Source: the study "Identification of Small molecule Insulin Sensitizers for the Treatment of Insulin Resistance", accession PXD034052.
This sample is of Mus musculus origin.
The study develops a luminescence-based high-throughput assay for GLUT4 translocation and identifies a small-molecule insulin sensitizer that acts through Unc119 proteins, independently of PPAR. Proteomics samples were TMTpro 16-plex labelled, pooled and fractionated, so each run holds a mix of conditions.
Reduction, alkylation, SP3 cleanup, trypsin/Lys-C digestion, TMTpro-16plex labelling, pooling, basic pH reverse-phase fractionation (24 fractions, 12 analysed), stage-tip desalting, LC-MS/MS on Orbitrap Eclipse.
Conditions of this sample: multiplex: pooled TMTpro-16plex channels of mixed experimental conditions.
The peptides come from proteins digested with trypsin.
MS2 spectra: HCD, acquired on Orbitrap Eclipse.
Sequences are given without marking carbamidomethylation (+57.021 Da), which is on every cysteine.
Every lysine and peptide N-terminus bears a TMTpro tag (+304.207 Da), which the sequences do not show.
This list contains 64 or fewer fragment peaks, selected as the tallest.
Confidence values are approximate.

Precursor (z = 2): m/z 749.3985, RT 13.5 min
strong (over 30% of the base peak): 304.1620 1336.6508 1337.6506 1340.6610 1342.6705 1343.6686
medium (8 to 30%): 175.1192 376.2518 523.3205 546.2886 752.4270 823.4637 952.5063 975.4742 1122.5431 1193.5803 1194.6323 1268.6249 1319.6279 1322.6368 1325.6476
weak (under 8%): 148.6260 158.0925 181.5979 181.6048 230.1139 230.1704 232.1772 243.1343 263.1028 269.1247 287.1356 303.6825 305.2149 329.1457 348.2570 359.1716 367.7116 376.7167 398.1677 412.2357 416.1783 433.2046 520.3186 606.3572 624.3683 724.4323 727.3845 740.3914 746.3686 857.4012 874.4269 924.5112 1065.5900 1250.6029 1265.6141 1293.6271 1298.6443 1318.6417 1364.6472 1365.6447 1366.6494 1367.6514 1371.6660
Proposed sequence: AFTQAELEER (99%)
Modified residues: only the fixed ones
Formula: C59[13C]7H105N15[15N]2O22
Theoretical neutral mass: 1496.7796 Da
Explained intensity: 36%
Bonds covered: 9 of 9
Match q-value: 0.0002
Protein match: Switch-associated protein 70 (Swap70, Q6A028)
Protein positions: 565-574
Organism: Mus musculus
Specificity: one end was not made by the enzyme
Peaks accounted for: y1-NH3 at 158.0925, y1 at 175.1192, y2-NH3 at 287.1356, y2 at 304.1620, whole tag at 305.2149, internal QAE at 329.1457, a1 at 348.2570, b1 at 376.2518, y3-NH3 at 416.1783, y3 at 433.2046, b2 at 523.3205, y4 at 546.2886, b3-H2O at 606.3572, b3 at 624.3683, a4 at 724.4323, precursor-H2O²⁺ at 740.3914, y6 at 746.3686, b4 at 752.4270, b5 at 823.4637, y7-NH3 at 857.4012, y7 at 874.4269, a6 at 924.5112, b6 at 952.5063, y8 at 975.4742, b7 at 1065.5900, y9 at 1122.5431, b8 at 1194.6323